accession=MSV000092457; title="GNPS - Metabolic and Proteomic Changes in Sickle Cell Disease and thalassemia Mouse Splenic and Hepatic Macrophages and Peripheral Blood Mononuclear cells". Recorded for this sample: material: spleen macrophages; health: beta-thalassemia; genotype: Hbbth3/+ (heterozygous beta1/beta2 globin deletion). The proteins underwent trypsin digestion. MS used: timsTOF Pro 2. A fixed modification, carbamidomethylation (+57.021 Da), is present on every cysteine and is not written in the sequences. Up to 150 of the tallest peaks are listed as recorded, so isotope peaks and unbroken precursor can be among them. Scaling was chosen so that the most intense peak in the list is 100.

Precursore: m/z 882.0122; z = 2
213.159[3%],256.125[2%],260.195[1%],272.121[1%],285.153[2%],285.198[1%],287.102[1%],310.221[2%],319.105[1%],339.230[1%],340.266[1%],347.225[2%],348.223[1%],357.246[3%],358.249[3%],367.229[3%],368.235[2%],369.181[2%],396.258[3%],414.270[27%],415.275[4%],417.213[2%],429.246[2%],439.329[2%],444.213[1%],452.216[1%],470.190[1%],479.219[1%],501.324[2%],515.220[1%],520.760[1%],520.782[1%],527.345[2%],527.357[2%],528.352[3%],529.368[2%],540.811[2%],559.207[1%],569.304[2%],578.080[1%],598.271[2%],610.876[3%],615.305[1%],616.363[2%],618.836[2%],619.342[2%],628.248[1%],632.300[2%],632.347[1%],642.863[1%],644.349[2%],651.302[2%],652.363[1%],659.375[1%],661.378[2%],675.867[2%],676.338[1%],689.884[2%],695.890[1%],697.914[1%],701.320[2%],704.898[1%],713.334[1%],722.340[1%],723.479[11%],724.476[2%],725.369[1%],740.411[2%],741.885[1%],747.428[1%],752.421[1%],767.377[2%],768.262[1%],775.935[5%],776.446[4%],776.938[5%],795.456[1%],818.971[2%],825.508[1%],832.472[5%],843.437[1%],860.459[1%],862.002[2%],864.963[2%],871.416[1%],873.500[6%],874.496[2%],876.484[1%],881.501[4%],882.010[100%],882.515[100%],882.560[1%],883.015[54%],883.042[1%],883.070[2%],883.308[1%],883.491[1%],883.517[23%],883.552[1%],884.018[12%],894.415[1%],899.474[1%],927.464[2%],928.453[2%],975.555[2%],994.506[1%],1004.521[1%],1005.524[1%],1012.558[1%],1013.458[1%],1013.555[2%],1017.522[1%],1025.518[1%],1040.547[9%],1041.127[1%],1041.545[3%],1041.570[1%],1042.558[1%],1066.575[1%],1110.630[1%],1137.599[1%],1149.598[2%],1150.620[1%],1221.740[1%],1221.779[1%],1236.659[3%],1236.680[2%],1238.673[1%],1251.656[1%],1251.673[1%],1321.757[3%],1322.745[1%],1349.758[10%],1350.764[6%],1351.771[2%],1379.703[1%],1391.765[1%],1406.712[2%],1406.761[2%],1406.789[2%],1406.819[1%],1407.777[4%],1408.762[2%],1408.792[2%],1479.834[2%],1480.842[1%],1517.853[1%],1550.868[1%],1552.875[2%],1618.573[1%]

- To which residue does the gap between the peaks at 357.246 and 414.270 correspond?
  A residue mass of 57.021, that of glycine (G), matches the observed gap of 57.024.

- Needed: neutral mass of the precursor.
  1762.010 Da, the result of (m/z minus 1.00728) times 2.

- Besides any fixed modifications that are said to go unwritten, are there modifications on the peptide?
  No, none.

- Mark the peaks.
  y2+ (260.195) | y3+ (357.246) | y4+ (414.270) | y5+ (527.357) | y7+ (723.479) | y11++ (610.876) | y14+ (1479.834) | y14++ (740.411) | y15+ (1550.868) | y15++ (775.935) | y16++ (832.472) | b2+ (213.159) | b9+ (927.464) | b10+ (1040.547) | b10++ (520.782) | b11+ (1137.599) | b11++ (569.304) | b12+ (1236.680) | b12++ (618.836) | b13+ (1349.758) | b14+ (1406.789) | b15++ (752.421) | y4-H2O+ (396.258) | y12-H2O++ (659.375) | a9+ (899.474) | a10+ (1012.558) | a13+ (1321.757) | prec-NH3++ (873.500) | prec++ (882.010) | y4+ isotope (415.275) | b12++ isotope (619.342) | y7+ isotope (724.476) | prec++ isotope (882.515) | prec++ 2nd isotope (883.015) | a10+ isotope (1013.555) | b10+ isotope (1041.545) | b13+ isotope (1350.764) | b13+ 2nd isotope (1351.771) | y14+ isotope (1480.842)

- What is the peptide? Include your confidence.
  VLASGDNNRIPVIGPLK
Match confidence: 99%